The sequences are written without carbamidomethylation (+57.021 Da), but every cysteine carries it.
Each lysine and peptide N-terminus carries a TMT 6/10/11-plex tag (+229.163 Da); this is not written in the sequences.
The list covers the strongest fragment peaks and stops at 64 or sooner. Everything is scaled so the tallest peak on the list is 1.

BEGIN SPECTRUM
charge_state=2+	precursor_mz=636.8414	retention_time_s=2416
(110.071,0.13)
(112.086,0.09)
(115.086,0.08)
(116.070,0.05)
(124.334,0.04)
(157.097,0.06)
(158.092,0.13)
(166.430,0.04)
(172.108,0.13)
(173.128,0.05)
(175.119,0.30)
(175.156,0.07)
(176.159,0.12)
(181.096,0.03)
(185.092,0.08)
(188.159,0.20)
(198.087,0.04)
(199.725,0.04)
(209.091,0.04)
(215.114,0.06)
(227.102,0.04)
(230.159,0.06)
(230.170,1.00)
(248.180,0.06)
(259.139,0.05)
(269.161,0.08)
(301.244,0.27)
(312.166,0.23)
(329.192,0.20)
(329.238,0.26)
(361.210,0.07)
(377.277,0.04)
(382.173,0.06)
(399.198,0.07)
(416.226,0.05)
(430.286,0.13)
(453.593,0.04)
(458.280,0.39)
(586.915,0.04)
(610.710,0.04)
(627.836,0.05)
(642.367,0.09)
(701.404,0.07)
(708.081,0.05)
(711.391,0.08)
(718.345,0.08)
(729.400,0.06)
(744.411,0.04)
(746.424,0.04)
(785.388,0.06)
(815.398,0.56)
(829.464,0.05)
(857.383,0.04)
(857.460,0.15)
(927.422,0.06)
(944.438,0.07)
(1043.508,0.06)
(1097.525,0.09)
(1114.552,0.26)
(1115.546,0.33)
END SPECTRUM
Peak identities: 112.086 [Imm-R-NH3] | 157.097 [internal PS-CO] | 158.092 [y1-NH3] | 175.119 [y1] | 185.092 [internal PS] | 209.091 [internal EP-H2O] | 215.114 [y2-NH3] | 227.102 [internal EP] | 230.170 [cleaved tag] | 301.244 [a1] | 312.166 [y3-NH3] | 329.192 [y3] | 329.238 [b1] | 399.198 [y4-NH3] | 416.226 [y4] | 430.286 [a2] | 458.280 [b2] | 627.836 [p-H2O^2+] | 642.367 [b4] | 701.404 [a5] | 711.391 [b5-H2O] | 718.345 [y7] | 729.400 [b5] | 815.398 [y8] | 829.464 [a6] | 857.460 [b6] | 927.422 [y9-NH3] | 944.438 [y9]
Putative peptide: VEPSSQSPGR - 99%
Chemical formula: C50[13C]4H90N15[15N]O19; Calculated mass: 1271.6673 Da; Precursor mass error: +0.8 ppm; Intensity explained: 65%; Backbone bonds with an ion: 8 of 9; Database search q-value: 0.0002; Organism: Homo sapiens; Residues whose order the peaks leave open: P8-G9

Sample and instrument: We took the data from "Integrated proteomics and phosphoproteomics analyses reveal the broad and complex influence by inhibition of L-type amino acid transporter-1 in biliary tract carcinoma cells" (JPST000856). Sample: Homo sapiens. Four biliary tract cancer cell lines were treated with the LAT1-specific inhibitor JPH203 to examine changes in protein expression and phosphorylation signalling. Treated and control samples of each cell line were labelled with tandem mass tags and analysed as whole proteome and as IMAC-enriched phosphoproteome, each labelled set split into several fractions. Conditions of this sample: strain: KKU-100; material: biliary tract cancer cells; extract: whole proteome. The protease used was trypsin. Tandem mass spectra were obtained on Q Exactive.